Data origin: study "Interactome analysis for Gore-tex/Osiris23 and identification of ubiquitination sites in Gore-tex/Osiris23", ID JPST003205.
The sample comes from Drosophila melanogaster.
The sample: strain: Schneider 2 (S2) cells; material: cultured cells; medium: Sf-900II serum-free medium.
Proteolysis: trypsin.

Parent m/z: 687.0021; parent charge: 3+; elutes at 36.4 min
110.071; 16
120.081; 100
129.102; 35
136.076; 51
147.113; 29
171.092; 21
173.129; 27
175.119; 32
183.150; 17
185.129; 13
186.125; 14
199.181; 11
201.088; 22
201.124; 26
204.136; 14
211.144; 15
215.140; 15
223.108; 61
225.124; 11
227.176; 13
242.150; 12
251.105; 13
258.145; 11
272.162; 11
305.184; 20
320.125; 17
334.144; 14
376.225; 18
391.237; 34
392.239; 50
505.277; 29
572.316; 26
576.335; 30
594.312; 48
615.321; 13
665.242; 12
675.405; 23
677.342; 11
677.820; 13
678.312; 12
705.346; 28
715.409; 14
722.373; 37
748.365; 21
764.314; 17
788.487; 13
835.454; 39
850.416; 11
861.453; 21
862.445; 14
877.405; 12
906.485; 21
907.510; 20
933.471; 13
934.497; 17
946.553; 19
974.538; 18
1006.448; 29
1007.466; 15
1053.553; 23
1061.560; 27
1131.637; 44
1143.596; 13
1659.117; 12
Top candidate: VTTM[+15.9949]DAELEFAIQSTTTGK (99%)
Modified residues: oxidation on M4
Chemical formula: C87H143N21O34S
Precursor mass error: +0.9 ppm
Bonds covered: 11 of 18
Precursor neutral mass: 2057.984 Da
Residues the ladder does not order: V1-T2, T3-E7, S14-T16
Peak identities: 120.081 F immonium, 129.102 y1-H2O, 147.113 y1, 173.129 a2, 186.125 y2-H2O, 201.124 b2, 204.136 y2, 305.184 y3, 594.312 y6, 705.346 y7-NH3, 722.373 y7, 764.314 b7, 835.454 y8, 877.405 b8, 906.485 y9, 1006.448 b9, 1053.553 y10
Probable co-eluting peptide: AELSLLDQPNFK (2+, m/z 687.87): 201.088 b2, 505.277 y4, 748.365 y6, 861.453 y7, 974.538 y8, 1061.560 y9